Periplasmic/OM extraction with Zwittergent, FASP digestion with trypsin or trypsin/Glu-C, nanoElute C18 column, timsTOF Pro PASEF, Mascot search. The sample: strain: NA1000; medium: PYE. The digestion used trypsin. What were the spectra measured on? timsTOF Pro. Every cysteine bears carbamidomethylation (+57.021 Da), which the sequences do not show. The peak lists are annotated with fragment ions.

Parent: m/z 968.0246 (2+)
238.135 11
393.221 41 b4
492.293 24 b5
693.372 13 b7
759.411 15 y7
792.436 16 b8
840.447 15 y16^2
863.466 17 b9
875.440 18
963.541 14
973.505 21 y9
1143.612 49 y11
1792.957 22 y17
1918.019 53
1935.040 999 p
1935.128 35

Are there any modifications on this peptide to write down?
No, there is none to report.

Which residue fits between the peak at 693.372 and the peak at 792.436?
A difference of 99.064 is observed; it matches valine (V), residue mass 99.068.

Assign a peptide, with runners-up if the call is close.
{"AALHVSNVAVVDSNGKPTR": 0.99}

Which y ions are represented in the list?
y7, y9, y11, y16 and y17.

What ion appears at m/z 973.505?
The peak at m/z 973.505 belongs to y9, i.e. the last 9 residues (VDSNGKPTR), charge 1+.

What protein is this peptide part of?
Large ribosomal subunit protein uL24 (rplX, B8H4E5), residues 63 to 81.